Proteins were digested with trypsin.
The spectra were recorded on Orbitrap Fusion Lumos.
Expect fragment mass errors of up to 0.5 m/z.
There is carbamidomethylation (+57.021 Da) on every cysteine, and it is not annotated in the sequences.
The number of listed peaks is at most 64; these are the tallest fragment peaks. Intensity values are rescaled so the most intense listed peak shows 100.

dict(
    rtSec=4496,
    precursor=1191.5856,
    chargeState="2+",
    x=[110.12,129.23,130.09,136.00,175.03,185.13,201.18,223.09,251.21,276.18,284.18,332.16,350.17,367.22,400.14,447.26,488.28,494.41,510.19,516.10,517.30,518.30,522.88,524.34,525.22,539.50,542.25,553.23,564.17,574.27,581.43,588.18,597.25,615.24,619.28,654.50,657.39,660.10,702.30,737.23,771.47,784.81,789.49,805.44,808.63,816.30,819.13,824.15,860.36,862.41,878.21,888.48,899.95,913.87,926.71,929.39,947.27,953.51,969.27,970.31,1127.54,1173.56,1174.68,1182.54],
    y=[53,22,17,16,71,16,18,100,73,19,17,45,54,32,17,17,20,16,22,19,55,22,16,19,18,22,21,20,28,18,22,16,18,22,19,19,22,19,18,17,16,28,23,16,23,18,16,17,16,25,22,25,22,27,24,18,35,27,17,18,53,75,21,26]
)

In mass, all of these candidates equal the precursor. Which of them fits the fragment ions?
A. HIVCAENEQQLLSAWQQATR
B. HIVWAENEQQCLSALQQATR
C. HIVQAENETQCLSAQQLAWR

HIVCAENEQQLLSAWQQATR, option A.

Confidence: confident, 99%
Labelled peaks: 175.03 is y1, 223.09 is a2, 251.21 is b2, 276.18 is y2, 332.16 is b3-H2O, 350.17 is b3, 510.19 is b4, 553.23 is a5, 581.43 is b5, 789.49 is y6, 824.15 is b7, 860.36 is y7, 929.39 is y8-H2O, 947.27 is y8, 953.51 is b8, 1173.56 is y10, 1174.68 is y10 M+1, 1182.54 is prec-H2O^2+